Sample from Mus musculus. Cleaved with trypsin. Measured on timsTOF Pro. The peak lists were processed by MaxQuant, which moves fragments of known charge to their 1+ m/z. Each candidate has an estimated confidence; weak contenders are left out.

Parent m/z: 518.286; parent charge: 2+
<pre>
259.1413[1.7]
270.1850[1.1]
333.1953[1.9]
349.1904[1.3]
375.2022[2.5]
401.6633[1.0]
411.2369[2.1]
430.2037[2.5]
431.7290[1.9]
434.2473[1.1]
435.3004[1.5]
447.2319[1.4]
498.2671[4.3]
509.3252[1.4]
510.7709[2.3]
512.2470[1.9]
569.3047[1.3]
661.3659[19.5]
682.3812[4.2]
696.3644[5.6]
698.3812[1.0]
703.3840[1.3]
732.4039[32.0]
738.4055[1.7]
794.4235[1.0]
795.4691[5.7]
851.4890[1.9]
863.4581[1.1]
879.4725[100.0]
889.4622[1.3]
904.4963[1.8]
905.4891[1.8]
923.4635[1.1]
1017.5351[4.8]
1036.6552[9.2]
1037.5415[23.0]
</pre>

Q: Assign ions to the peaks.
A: y2 at 333.1953; y3 at 447.2319; y4 at 661.3659; y5 at 732.4039; y6 at 879.4725; b4 at 375.2022; b6 at 703.3840; b7 at 889.4622; y3-NH3 at 430.2037; y6-NH3++ at 431.7290

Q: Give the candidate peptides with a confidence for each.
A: GVFAK[hydroxyisobutyryl]NWK, fairly high, 90%

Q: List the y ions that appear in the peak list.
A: y2, y3, y4, y5 and y6.

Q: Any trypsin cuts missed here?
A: No missed sites.

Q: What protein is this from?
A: ATP-binding cassette sub-family C member 2 (Abcc2, Q8VI47), residues 851 to 858; it is shared, with other genes numbering 1.

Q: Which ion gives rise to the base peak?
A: m/z: 879.4725 | Ion: y6 | Description: the last 6 residues (FAKNWK), charge 1+